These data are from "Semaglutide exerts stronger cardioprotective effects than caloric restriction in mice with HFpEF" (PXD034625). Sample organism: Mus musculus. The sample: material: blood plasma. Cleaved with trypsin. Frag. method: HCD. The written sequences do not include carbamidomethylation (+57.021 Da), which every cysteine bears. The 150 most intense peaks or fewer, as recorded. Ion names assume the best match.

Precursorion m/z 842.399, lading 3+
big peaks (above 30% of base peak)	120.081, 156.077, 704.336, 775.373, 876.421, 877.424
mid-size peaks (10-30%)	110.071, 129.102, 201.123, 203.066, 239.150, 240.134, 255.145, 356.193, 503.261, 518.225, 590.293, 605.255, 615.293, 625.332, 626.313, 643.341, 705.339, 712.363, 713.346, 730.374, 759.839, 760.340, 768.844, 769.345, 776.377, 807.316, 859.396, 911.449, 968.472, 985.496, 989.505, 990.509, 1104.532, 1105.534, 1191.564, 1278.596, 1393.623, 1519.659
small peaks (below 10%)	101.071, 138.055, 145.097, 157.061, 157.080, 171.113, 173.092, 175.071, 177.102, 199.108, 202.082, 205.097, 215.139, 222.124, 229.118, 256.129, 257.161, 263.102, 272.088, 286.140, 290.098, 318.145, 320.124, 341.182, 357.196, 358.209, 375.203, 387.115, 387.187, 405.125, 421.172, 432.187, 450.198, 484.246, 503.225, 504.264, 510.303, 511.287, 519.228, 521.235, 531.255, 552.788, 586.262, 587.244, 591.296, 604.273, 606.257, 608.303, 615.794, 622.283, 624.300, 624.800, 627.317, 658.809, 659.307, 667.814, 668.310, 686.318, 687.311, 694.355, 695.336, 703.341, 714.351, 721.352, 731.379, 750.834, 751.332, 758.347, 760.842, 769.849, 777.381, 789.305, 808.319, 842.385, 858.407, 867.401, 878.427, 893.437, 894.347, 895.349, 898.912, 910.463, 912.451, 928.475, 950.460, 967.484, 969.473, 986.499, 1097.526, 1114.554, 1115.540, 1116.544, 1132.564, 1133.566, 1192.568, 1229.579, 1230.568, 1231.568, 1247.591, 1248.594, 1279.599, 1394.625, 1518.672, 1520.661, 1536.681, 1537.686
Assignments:
a1+ 101.071
imm. H 110.071
b2-H2O++ 120.081
internal-TA-CO 145.097
y1+ 156.077
internal-SS-H2O 157.061
y1+ 13C 157.080
internal-GL 171.113
internal-TA 173.092
internal-SS 175.071
internal-GF-CO 177.102
internal-PT 199.108
internal-TV 201.123
internal-NS 202.082
internal-DS 203.066
internal-GF 205.097
internal-IT 215.139
internal-LD 229.118
b2-H2O+ 239.150
b2-NH3+ 240.134
y2+ 255.145
internal-PTG 256.129
b2+ 257.161
internal-FD 263.102
internal-DSS-H2O 272.088
internal-GLD 286.140
internal-DSS 290.098
internal-GFD 320.124
b3-NH3+ 341.182
y3+ 356.193
y3+ 13C 357.196
b3+ 358.209
internal-TGLD 387.187
internal-DSSD 405.125
internal-TGFD 421.172
internal-NSFT 450.198
b10-H2O++ 484.246
y4+ 503.261
y4+ 13C 504.264
b5-H2O+ 510.303
b5-NH3+ 511.287
internal-PTGFD 518.225
internal-PTGFD 13C 519.228
y5+ 590.293
y5+ 13C 591.296
internal-PTGFDS 605.255
internal-PTGFDS 13C 606.257
b12-H2O++ 615.293
b12-H2O++ 13C 615.794
b12++ 624.300
b12++ 13C 624.800
b6-H2O+ 625.332
b6-NH3+ 626.313
b6-NH3+ 13C 627.317
b6+ 643.341
b13-H2O++ 658.809
b13-NH3++ 659.307
b13++ 667.814
b13++ 13C 668.310
y6-NH3+ 687.311
y6+ 704.336
y6+ 13C 705.339
b7-H2O+ 712.363
b7-NH3+ 713.346
b7-NH3+ 13C 714.351
b7+ 730.374
b7+ 13C 731.379
y7-NH3+ 758.347
b15-H2O++ 759.839
b15-H2O++ 13C 760.340
b15-H2O++ 13C2 760.842
b15++ 768.844
b15++ 13C 769.345
b15++ 13C2 769.849
y7+ 775.373
y7+ 13C 776.377
y7+ 13C2 777.381
y8-H2O+ 858.407
y8-NH3+ 859.396
b17-NH3++ 867.401
y8+ 876.421
y8+ 13C 877.424
y8+ 13C2 878.427
b9-H2O+ 910.463
b9-NH3+ 911.449
b9-NH3+ 13C 912.451
b9+ 928.475
b10-H2O+ 967.484
b10-NH3+ 968.472
b10-NH3+ 13C 969.473
b10+ 985.496
b10+ 13C 986.499
y9+ 989.505
y9+ 13C 990.509
y10+ 1104.532
y10+ 13C 1105.534
b11-H2O+ 1114.554
b11-NH3+ 1115.540
b11-NH3+ 13C 1116.544
b11+ 1132.564
b11+ 13C 1133.566
y11+ 1191.564
y11+ 13C 1192.568
b12-H2O+ 1229.579
b12-NH3+ 1230.568
b12-NH3+ 13C 1231.568
b12+ 1247.591
b12+ 13C 1248.594
y12+ 1278.596
y12+ 13C 1279.599
y13+ 1393.623
y13+ 13C 1394.625
b15-H2O+ 1518.672
b15-NH3+ 1519.659
b15-NH3+ 13C 1520.661
b15+ 1536.681
b15+ 13C 1537.686
Top candidate: QKTGLDSPTGFDSSDITANSFTVH, probability 99%
Mods: none; Monoisotopic mass: 2524.1718 Da; Matched intensity: 87%; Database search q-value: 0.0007; Species: Mus musculus; Measured neutral mass: 2524.175 Da; Peptide ends: one end was not made by the enzyme